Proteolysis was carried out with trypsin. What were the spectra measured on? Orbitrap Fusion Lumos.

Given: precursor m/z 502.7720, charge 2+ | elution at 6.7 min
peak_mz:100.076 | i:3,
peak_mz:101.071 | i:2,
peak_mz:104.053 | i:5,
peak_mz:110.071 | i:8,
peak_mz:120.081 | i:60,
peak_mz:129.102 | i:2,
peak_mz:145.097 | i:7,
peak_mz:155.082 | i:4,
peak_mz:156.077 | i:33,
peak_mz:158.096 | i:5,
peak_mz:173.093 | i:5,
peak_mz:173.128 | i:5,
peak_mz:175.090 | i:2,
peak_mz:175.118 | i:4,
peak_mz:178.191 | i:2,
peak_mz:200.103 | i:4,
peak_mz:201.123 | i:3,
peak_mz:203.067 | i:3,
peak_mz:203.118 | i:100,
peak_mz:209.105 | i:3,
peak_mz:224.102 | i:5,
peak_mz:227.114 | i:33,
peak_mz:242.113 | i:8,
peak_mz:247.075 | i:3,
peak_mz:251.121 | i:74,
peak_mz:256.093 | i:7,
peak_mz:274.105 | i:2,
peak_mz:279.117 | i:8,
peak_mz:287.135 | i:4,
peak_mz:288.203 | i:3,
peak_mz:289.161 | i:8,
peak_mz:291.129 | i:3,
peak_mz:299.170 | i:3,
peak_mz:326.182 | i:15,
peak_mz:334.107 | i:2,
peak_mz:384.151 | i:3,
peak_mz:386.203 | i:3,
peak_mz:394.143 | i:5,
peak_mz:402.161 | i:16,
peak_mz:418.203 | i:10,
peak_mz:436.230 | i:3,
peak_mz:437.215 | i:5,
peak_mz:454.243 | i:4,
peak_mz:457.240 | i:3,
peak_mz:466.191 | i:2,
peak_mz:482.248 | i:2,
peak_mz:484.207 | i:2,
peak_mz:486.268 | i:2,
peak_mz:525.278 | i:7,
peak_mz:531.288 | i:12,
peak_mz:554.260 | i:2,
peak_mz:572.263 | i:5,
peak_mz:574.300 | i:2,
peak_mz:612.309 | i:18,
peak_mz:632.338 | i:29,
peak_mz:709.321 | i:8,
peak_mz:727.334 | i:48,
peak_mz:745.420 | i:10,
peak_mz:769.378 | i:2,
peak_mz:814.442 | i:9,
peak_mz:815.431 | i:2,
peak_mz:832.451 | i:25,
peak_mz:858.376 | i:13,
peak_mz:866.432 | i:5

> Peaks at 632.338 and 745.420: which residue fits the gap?
The separation is 113.082, consistent with leucine or isoleucine (L/I) at residue mass 113.084.

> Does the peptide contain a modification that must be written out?
None to report.

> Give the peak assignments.
m/z 175.118: y(1)
m/z 289.161: y(3)
m/z 418.203: y(4)
m/z 531.288: y(5)
m/z 632.338: y(6)
m/z 745.420: y(7)
m/z 832.451: y(8)
m/z 173.093: b(2)
m/z 814.442: y(8)-H2O
m/z 815.431: y(8)-NH3
m/z 155.082: b(2)-H2O
m/z 242.113: b(3)-H2O
m/z 145.097: a(2)

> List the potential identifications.
ATSLTLEGGR, probability 0.99

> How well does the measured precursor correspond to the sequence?
That is an error of -0.4 ppm, since the calculated m/z is 502.7722.

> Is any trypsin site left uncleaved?
It has none.